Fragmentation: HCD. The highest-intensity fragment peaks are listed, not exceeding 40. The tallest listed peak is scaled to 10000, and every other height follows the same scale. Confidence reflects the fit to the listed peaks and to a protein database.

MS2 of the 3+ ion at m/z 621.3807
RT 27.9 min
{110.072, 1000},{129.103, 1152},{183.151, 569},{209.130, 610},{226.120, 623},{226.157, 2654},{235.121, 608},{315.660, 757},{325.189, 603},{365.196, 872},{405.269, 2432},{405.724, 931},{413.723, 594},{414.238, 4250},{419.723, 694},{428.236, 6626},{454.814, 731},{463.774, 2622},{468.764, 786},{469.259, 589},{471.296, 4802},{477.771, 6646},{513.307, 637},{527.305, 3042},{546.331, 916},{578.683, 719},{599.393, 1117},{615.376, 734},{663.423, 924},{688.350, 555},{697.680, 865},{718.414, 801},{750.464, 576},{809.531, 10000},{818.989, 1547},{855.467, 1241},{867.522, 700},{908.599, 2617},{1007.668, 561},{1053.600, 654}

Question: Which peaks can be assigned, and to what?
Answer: 471.296 y4; 599.393 y5 +K; 809.531 y7 +PI; 405.269 y7^2+; 908.599 y8 +V; 1007.668 y9 +V; 750.464 y14^2+; 818.989 y15^2+ +H; 546.331 y15^3+; 867.522 y16^2+ +P; 578.683 y16^3+; 226.157 b2 +KP; 855.467 b8; 428.236 b8^2+; 477.771 b9^2+ +V; 1053.600 b10 +V; 527.305 b10^2+; 129.103 y1-H2O; 209.130 b2-NH3; 419.723 b8-NH3^2+; 468.764 b9-H2O^2+; 469.259 b9-NH3^2+; 615.376 parent-H2O^3+; 226.120 int PQ; 235.121 int PH; 325.189 int PQV; 663.423 int PIKPQV; 110.072 imm. H

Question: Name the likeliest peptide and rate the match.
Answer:
- KPHLANGHVVPIKPQVK	very high, 99%